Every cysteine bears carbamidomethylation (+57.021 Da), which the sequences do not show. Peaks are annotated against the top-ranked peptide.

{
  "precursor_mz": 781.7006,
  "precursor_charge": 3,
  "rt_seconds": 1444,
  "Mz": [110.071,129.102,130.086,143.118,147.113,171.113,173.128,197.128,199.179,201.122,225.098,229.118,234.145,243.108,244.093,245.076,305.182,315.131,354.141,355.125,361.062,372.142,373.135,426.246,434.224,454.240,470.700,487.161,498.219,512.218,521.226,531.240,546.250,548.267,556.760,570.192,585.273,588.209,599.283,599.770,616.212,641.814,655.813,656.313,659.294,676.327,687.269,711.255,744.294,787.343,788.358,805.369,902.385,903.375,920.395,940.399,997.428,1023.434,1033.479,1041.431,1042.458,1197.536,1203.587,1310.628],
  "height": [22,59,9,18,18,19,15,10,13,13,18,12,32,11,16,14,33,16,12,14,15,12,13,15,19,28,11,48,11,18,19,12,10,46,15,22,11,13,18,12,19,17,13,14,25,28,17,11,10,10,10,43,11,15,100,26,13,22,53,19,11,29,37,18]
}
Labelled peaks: y1 +K 147.113 | y2 +S 234.145 | y3 +A 305.182 | y4 +E 434.224 | y5 +N 548.267 | y6 +Q 676.327 | y7 +E 805.369 | y8 +D 920.395 | y9 +I 1033.479 | y11 +GL 1203.587 | b4 454.240 | b9 940.399 | b9++ 470.700 | b10 +T 1041.431 | b10++ 521.226 | b12 +VG 1197.536 | b13 +L 1310.628 | b13++ 655.813 | y1-H2O 129.102 | y1-NH3 130.086 | y5-NH3 531.240 | y6-NH3 659.294 | y8-H2O 902.385 | y8-NH3 903.375 | b10-H2O 1023.434 | b10-H2O++ 512.218 | a4 426.246 | GL-CO internal 143.118 | GL internal 171.113 | TV-CO internal 173.128 | TV internal 201.122 | SH internal 225.098 | ID internal 229.118 | QN internal 243.108 | NE internal 244.093 | DE internal 245.076 | NEA internal 315.131 | DEQ-H2O internal 355.125 | DEQ internal 373.135 | PGCGD internal 487.161 | PGCGDT internal 588.209 | imm. H 110.071 | b13++ iso1 656.313
Ranking: {"TKSHPGCGDTVGLIDEQNEASK": "secure"}
PTMs: only the fixed ones | Molecular formula: C95H155N29O38S | Calculated monoisotopic mass: 2342.0809 Da | Precursor error: -0.4 ppm | Cleavages seen: 14 of 21

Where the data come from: Sample conditions: run type: standard. The peptide ions were fragmented by HCD. Sample: chemically synthesised peptides.